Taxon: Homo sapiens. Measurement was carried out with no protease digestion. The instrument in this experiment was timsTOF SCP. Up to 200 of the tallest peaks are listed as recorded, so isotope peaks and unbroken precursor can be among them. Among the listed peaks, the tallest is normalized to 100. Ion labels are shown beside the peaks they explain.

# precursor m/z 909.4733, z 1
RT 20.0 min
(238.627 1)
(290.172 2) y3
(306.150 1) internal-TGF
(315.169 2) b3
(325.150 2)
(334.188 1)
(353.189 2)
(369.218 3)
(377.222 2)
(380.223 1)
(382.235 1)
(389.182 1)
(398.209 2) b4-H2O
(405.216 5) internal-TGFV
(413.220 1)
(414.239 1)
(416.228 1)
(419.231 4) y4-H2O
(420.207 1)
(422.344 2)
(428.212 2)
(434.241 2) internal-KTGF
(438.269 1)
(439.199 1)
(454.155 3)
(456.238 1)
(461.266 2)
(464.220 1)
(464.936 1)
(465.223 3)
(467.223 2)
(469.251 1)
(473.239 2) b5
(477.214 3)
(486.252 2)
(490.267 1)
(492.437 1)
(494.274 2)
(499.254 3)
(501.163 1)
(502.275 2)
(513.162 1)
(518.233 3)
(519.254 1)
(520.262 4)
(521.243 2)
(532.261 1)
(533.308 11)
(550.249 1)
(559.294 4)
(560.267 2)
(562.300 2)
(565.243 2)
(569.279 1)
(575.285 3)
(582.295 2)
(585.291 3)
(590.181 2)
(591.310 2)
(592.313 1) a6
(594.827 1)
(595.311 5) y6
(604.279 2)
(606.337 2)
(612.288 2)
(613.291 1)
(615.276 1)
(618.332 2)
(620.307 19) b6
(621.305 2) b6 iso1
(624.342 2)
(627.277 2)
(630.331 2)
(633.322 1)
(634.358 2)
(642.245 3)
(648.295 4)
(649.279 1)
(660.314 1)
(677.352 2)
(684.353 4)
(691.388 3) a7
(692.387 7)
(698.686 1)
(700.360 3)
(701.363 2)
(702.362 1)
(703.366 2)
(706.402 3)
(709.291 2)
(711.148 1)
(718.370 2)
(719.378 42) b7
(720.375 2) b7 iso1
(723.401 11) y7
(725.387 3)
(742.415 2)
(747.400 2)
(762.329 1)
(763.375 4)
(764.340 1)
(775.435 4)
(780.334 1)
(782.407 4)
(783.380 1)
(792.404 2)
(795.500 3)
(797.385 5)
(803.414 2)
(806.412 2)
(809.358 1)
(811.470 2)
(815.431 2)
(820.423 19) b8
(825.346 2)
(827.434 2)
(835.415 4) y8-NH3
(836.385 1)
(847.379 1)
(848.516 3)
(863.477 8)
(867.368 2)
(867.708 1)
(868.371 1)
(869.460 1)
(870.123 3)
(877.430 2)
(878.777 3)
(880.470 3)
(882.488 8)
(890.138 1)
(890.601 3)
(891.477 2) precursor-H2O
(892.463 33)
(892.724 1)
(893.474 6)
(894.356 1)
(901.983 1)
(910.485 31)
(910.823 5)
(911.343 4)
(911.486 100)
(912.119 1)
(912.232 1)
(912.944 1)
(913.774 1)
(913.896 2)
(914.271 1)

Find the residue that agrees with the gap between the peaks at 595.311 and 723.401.
The difference is 128.090, which corresponds to lysine (K), residue mass 128.095.

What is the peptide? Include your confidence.
1. GEKTGFVTA 99%

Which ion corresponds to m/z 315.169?
Peak m/z 315.169 -> b3: the first 3 residues (GEK), charge 1+.

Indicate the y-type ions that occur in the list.
y3, y6 and y7.

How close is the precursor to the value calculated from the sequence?
The expected m/z is 909.4676, making the error +6.2 ppm.